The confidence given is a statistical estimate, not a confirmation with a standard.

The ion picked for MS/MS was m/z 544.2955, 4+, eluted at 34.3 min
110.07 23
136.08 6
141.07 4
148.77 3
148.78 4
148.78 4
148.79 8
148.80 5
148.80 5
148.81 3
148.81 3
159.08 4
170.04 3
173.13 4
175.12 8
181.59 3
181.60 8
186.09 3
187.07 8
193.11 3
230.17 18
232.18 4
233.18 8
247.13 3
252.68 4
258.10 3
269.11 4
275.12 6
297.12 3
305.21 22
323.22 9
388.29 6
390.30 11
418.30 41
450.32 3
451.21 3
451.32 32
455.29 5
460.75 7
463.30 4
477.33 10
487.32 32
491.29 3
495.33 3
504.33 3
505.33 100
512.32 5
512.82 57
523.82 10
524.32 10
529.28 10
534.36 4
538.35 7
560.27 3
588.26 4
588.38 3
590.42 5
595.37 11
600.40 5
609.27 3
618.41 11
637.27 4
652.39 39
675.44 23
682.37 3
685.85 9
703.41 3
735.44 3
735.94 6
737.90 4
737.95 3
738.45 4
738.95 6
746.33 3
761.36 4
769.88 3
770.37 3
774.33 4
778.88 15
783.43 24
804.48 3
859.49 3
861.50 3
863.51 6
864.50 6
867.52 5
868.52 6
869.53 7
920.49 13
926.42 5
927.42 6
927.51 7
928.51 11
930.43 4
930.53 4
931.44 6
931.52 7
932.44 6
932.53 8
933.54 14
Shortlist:
1. [TMTpro]-LSIGEGQQHHMGGSK[TMTpro] - very strong
Modified residues: a TMTpro tag on the N-terminus and a TMTpro tag on K15
Calculated monoisotopic mass: 2173.1559 Da
Matched intensity: 55%
Protein: Fibrinogen gamma chain (Fgg, Q8VCM7)
Residues: 417-431
Species: Mus musculus
Observed mass: 2173.153 Da
Stretches of unproven order: none
Ions assigned: 451.32 = y1, 538.35 = y2, 595.37 = y3, 652.39 = y4, 783.43 = y5, 920.49 = y6, 460.75 = y6(2+), 529.28 = y7(2+), 685.85 = y10(2+), 778.88 = y12(2+), 418.30 = b1, 505.33 = b2, 618.41 = b3, 675.44 = b4, 804.48 = b5, 861.50 = b6, 769.88 = y12-18(2+), 770.37 = y12-17(2+), 487.32 = b2-18, 600.40 = b3-18, 390.30 = a1, 477.33 = a2, 590.42 = a3, 159.08 = internal GE-28, 186.09 = internal GQ, 187.07 = internal GE, 247.13 = internal HH-28, 269.11 = internal HM, 275.12 = internal HH, 451.21 = internal GQQH, 110.07 = imm. H, 305.21 = tag ion

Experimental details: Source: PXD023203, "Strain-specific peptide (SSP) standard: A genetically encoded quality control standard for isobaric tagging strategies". Derived from Mus musculus. enzyme=trypsin. Setup: Orbitrap Eclipse, HCD.